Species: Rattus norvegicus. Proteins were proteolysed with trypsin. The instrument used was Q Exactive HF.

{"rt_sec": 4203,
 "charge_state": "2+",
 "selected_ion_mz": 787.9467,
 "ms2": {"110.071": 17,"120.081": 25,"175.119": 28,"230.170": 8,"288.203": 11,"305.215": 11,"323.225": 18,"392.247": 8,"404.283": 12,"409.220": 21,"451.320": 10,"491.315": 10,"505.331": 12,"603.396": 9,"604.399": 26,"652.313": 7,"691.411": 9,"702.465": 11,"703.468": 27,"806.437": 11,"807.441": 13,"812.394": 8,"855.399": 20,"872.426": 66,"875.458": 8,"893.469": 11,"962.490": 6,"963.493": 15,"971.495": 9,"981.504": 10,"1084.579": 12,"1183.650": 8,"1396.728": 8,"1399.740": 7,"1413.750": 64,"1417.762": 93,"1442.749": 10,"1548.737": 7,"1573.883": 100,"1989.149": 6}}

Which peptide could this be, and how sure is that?
(tmtpro)-SVLVPPGPDSFR
Match probability: 99%
Not ruled out: none found

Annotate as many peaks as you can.
  175.119 y1
  409.220 y3
  872.426 y8
  971.495 y9
  1084.579 y10
  1183.650 y11
  392.247 b1
  491.315 b2
  604.399 b3
  703.468 b4
  855.399 y8-NH3
  120.081 imm F
  305.215 intact tag

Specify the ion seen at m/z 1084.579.
The ion y10 gives the peak at m/z 1084.579; it corresponds to the last 10 residues (LVPPGPDSFR), charge 1+.